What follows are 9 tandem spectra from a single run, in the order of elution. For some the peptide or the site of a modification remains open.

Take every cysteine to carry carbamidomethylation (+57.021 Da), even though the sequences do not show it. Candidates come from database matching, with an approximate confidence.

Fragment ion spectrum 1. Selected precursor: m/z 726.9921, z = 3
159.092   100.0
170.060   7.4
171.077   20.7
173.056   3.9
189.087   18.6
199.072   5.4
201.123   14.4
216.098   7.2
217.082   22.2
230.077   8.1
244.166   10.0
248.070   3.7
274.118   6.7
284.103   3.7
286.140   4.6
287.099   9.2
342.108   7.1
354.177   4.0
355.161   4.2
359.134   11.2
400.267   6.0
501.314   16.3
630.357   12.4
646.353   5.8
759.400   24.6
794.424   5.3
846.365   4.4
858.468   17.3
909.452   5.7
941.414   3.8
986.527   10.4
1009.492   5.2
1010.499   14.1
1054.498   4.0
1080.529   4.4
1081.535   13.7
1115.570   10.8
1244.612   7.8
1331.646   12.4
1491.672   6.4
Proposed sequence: TDWGDLCSEEQVEETRPK (99%)
Error: +0.4 ppm | Cleavages seen: 12 of 17 | Measured neutral mass: 2177.954 Da
Peak annotations: 244.166 [y2] | 400.267 [y3] | 501.314 [y4] | 630.357 [y5] | 759.400 [y6] | 858.468 [y7] | 986.527 [y8] | 1115.570 [y9] | 1244.612 [y10] | 1331.646 [y11] | 1491.672 [y12] | 217.082 [b2] | 199.072 [b2-H2O] | 189.087 [a2] | 173.056 [internal GD] | 248.070 [internal CS] | 286.140 [internal GDL] | 359.134 [internal DWG] | 159.092 [immonium W]

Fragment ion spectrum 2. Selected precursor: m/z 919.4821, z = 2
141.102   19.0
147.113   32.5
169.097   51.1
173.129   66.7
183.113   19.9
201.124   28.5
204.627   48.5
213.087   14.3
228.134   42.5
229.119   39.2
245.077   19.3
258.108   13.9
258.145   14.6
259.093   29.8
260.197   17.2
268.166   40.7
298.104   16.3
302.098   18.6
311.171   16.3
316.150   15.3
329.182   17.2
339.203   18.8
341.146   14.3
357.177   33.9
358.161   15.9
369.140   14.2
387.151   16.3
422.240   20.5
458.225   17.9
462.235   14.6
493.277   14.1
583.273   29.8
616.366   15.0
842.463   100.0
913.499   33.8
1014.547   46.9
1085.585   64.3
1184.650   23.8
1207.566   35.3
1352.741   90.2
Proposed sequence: GAVEEPAVATAPEIQDIK (99%)
Error: +1.5 ppm | Cleavages seen: 12 of 17 | Measured neutral mass: 1836.950 Da
Peak annotations: 147.113 [y1] | 260.197 [y2] | 616.366 [y5] | 842.463 [y7] | 913.499 [y8] | 1014.547 [y9] | 1085.585 [y10] | 1184.650 [y11] | 1352.741 [y13] | 228.134 [b3] | 357.177 [b4] | 583.273 [b6] | 329.182 [a4] | 141.102 [internal PA-CO] | 169.097 [internal PA] | 201.124 [internal VE-CO] | 229.119 [internal VE] | 259.093 [internal EE] | 268.166 [internal PAV] | 339.203 [internal PAVA] | 358.161 [internal VEE]

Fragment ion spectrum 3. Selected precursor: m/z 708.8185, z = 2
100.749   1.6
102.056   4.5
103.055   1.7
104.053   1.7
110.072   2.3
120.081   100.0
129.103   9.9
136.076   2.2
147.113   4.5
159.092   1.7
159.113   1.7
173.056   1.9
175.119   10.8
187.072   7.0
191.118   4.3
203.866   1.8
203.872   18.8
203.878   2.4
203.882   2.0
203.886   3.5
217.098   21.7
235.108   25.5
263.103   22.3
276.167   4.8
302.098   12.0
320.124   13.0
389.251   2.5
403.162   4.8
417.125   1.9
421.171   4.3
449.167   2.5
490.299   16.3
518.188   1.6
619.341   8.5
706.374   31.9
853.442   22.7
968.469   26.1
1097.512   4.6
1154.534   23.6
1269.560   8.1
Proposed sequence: FDGEDFSETLTR (99%)
Error: +1.4 ppm | Cleavages seen: 11 of 11 | Measured neutral mass: 1415.622 Da
Peak annotations: 175.119 [y1] | 276.167 [y2] | 389.251 [y3] | 490.299 [y4] | 619.341 [y5] | 706.374 [y6] | 853.442 [y7] | 968.469 [y8] | 1097.512 [y9] | 1154.534 [y10] | 1269.560 [y11] | 263.103 [b2] | 320.124 [b3] | 449.167 [b4] | 235.108 [a2] | 421.171 [a4] | 173.056 [internal DG] | 187.072 [internal GE] | 302.098 [internal DGE] | 417.125 [internal DGED] | 102.056 [immonium E] | 120.081 [immonium F]

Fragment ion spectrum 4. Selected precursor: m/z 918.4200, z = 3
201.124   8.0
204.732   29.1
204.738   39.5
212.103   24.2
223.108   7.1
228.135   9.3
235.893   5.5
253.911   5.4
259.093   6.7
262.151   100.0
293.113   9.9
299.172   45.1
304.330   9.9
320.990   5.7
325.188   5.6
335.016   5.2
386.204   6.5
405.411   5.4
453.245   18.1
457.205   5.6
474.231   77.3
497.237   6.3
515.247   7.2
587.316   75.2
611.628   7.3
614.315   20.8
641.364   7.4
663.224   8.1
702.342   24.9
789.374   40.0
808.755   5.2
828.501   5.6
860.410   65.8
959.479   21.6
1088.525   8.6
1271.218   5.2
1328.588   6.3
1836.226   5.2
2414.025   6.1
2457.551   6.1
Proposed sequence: NALSEVLEQYGSDEEEVASDLPDSR with an M+1 precursor (98%)
Cleavages seen: 12 of 24 | Measured neutral mass: 2752.238 Da (M+1 peak)
Peak annotations: 262.151 [y2] | 474.231 [y4] | 587.316 [y5] | 702.342 [y6] | 789.374 [y7] | 860.410 [y8] | 959.479 [y9] | 1088.525 [y10] | 299.172 [b3] | 386.204 [b4] | 515.247 [b5] | 614.315 [b6] | 457.205 [y4-NH3] | 1328.588 [y12-H2O] | 497.237 [b5-H2O] | 201.124 [internal LS] | 259.093 [internal EE]

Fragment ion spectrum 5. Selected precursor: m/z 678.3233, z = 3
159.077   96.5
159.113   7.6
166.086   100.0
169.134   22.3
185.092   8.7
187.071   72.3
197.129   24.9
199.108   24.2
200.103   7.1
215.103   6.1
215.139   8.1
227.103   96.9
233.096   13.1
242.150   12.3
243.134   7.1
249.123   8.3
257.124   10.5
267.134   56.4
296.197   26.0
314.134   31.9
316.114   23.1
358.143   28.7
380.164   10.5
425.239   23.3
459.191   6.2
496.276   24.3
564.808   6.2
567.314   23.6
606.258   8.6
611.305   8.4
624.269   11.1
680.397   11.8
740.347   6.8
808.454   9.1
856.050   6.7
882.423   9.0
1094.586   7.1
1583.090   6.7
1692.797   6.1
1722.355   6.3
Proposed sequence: DAEPVVEAALQQASPEMTF (90%)
Error: +1.1 ppm | Cleavages seen: 8 of 18 | Measured neutral mass: 2031.948 Da
Peak annotations: 166.086 [y1] | 267.134 [y2] | 624.269 [y5] | 187.071 [b2] | 316.114 [b3] | 611.305 [b6] | 740.347 [b7] | 882.423 [b9] | 249.123 [y2-H2O] | 380.164 [y3-H2O] | 606.258 [y5-H2O] | 159.077 [a2] | 169.134 [internal PV-CO] | 185.092 [internal SP] | 197.129 [internal PV] | 199.108 [internal EP-CO] | 200.103 [internal QA] | 227.103 [internal EP] | 233.096 [internal MT] | 242.150 [internal LQ] | 257.124 [internal QQ] | 296.197 [internal PVV] | 314.134 [internal SPE] | 358.143 [internal PEM] | 425.239 [internal EPVV] | 459.191 [internal PEMT] | 496.276 [internal PVVEA] | 567.314 [internal PVVEAA]

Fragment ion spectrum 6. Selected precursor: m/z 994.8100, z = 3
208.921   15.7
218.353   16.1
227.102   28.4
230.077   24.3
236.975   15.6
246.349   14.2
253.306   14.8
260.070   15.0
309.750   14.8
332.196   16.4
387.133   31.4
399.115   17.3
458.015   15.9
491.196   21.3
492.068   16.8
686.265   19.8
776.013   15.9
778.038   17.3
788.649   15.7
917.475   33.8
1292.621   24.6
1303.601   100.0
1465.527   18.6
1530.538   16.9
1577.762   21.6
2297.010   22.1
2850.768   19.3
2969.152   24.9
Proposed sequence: NDIANALNHLSEWVTPECPEVSMLNK with an M+1 precursor (60%); or anything else (40%)
Measured neutral mass: 2981.408 Da (M+1 peak)
Peak annotations: 917.475 [y8] | 1303.601 [y11] | 230.077 [b2] | 1292.621 [b12] | 1577.762 [b14] | 387.133 [internal PEC]

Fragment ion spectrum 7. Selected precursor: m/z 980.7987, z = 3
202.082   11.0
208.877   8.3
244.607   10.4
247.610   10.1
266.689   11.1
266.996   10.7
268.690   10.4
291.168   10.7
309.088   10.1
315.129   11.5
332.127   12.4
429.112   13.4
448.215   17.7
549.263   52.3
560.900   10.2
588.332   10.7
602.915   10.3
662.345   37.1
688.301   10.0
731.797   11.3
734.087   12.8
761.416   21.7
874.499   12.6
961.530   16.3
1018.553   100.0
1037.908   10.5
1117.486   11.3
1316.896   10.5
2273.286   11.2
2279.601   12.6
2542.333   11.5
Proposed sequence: MAELQDALDEFETDSNIGSIVITGSER (90%)
Error: +1.2 ppm | Cleavages seen: 9 of 26 | Measured neutral mass: 2939.374 Da
Peak annotations: 448.215 [y4] | 549.263 [y5] | 662.345 [y6] | 761.416 [y7] | 874.499 [y8] | 961.530 [y9] | 1018.553 [y10] | 332.127 [b3] | 688.301 [b6] | 202.082 [internal SN] | 315.129 [internal QDA]

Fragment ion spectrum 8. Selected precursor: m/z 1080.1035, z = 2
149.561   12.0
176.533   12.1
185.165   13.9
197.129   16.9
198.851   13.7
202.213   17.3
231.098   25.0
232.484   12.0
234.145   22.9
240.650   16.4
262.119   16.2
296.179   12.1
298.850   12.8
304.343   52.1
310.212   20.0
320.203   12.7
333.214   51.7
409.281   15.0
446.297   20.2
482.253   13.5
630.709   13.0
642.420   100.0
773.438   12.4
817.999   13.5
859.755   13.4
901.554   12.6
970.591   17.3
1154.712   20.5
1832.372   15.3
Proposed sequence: TDGFGLIGLEALSAGLPVLVSK with an M+2 precursor (90%)
Cleavages seen: 6 of 21 | Measured neutral mass: 2158.192 Da (M+2 peak)
Peak annotations: 234.145 [y2] | 333.214 [y3] | 446.297 [y4] | 642.420 [y6] | 970.591 [y10] | 1154.712 [y12] | 262.119 [internal GFG] | 310.212 [internal LPV] | 409.281 [internal PVLV]

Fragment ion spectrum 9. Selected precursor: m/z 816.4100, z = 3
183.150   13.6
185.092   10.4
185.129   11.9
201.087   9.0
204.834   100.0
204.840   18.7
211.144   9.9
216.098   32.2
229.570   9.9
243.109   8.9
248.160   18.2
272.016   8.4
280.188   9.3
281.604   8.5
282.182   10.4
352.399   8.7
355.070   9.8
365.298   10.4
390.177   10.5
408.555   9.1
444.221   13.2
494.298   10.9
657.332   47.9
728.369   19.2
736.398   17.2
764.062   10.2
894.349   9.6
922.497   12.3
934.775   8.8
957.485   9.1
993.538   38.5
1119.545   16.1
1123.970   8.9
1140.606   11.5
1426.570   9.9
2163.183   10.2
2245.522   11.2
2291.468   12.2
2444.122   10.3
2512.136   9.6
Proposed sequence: EMWNTYSPIALFASVQNFVTK with an M+1 precursor (90%)
Cleavages seen: 6 of 20 | Measured neutral mass: 2446.208 Da (M+1 peak)
Peak annotations: 248.160 [y2] | 494.298 [y4] | 736.398 [y6] | 922.497 [y8] | 993.538 [y9] | 1140.606 [y10] | 894.349 [b7-H2O]

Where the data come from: Cleaved with trypsin. The experiment used Q Exactive as its mass spectrometer.